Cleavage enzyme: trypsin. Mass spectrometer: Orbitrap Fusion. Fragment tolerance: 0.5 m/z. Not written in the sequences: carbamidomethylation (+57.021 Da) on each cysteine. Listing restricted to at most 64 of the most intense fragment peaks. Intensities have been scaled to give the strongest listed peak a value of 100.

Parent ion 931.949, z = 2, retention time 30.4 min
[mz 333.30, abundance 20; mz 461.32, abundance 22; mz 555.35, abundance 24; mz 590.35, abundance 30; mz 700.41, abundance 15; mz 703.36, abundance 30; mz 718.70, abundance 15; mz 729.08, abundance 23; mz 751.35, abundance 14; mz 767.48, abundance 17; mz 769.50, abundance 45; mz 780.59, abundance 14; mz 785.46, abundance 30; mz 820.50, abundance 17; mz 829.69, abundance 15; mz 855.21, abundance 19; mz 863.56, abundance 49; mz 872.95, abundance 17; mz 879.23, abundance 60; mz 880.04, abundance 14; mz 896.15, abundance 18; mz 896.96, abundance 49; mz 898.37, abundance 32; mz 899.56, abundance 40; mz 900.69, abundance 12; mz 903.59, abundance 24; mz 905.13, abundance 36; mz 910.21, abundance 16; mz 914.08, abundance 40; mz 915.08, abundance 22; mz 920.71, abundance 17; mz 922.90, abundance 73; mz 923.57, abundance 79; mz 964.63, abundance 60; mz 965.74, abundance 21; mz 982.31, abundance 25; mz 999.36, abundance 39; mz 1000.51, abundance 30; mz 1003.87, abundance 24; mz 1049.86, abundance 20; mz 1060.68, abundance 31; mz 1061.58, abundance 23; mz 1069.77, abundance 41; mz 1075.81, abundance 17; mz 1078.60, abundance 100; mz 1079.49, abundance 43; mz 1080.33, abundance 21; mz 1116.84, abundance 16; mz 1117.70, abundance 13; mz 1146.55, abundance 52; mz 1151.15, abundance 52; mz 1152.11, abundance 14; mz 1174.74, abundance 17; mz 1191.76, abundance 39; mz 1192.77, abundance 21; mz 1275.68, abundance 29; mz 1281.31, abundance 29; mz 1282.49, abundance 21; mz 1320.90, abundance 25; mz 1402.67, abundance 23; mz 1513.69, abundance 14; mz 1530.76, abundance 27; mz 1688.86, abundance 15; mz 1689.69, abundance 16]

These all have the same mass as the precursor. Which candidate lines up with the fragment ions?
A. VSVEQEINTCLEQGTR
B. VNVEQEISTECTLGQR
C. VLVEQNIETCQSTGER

Candidate A. b and y ions with a match: 15 for A, 5 for B and 2 for C.

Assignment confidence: near certain
Labelled peaks:
333.30 → y3
461.32 → y4
590.35 → y5
703.36 → y6
863.56 → y7
964.63 → y8
1078.60 → y9
1191.76 → y10
1320.90 → y11
785.46 → b7
899.56 → b8
1402.67 → b12
1530.76 → b13
1688.86 → b15
1174.74 → y10-NH3
780.59 → y13-H2O++
767.48 → b7-H2O
1513.69 → b13-NH3
922.90 → parent-H2O++
900.69 → b8 M+1
965.74 → y8 M+1
1079.49 → y9 M+1
1192.77 → y10 M+1
1689.69 → b15 M+1